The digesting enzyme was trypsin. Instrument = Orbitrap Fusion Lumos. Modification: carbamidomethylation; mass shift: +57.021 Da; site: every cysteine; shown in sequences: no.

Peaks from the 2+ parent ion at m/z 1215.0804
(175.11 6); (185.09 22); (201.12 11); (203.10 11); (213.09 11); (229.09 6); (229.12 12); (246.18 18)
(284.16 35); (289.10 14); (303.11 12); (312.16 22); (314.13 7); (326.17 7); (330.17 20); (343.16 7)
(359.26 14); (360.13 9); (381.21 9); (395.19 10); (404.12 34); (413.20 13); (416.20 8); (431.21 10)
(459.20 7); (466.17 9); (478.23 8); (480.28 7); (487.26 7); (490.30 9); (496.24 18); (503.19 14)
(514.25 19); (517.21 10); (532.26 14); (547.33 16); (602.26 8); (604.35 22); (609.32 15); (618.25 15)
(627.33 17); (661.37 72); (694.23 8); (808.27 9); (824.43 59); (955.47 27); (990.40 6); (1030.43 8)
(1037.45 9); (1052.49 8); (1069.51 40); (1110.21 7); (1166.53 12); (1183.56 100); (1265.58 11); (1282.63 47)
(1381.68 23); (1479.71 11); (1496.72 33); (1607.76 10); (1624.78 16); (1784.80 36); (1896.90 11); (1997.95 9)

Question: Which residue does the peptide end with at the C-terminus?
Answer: Lysine (K)

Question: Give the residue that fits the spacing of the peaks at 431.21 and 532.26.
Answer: A residue mass of 101.05, that of threonine (T), matches the observed gap of 101.05.

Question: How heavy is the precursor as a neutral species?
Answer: Taking the proton mass 1.00728 off the m/z and then multiplying by 2 gives 2428.146 Da.

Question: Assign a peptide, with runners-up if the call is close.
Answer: TTVETLCQDVVNNMYGGGMIVK 0.99

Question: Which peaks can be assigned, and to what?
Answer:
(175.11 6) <a2>; (185.09 22) <b2-H2O>; (201.12 11) <internal TV>; (203.10 11) <b2>; (213.09 11) <?>; (229.09 6) <internal NN>; (229.12 12) <internal VE>; (246.18 18) <y2>
(284.16 35) <b3-H2O>; (289.10 14) <internal CQ>; (303.11 12) <internal GGGM>; (312.16 22) <internal TVE-H2O>; (314.13 7) <?>; (326.17 7) <?>; (330.17 20) <internal TVE>; (343.16 7) <internal QDV>
(359.26 14) <y3>; (360.13 9) <internal NNM>; (381.21 9) <?>; (395.19 10) <?>; (404.12 34) <internal CQD>; (413.20 13) <b4-H2O>; (416.20 8) <?>; (431.21 10) <b4>
(459.20 7) <internal VNNM>; (466.17 9) <?>; (478.23 8) <?>; (480.28 7) <?>; (487.26 7) <?>; (490.30 9) <y4>; (496.24 18) <?>; (503.19 14) <internal CQDV>
(514.25 19) <b5-H2O>; (517.21 10) <internal LCQD>; (532.26 14) <b5>; (547.33 16) <y5>; (602.26 8) <?>; (604.35 22) <y6>; (609.32 15) <?>; (618.25 15) <?>
(627.33 17) <b6-H2O>; (661.37 72) <y7>; (694.23 8) <?>; (808.27 9) <?>; (824.43 59) <y8>; (955.47 27) <y9>; (990.40 6) <?>; (1030.43 8) <?>
(1037.45 9) <?>; (1052.49 8) <y10-NH3>; (1069.51 40) <y10>; (1110.21 7) <?>; (1166.53 12) <y11-NH3>; (1183.56 100) <y11>; (1265.58 11) <?>; (1282.63 47) <y12>
(1381.68 23) <y13>; (1479.71 11) <y14-NH3>; (1496.72 33) <y14>; (1607.76 10) <y15-NH3>; (1624.78 16) <y15>; (1784.80 36) <y16>; (1896.90 11) <?>; (1997.95 9) <?>

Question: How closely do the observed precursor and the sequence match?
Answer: Since the calculated m/z is 1215.0791, the error works out to +1.1 ppm.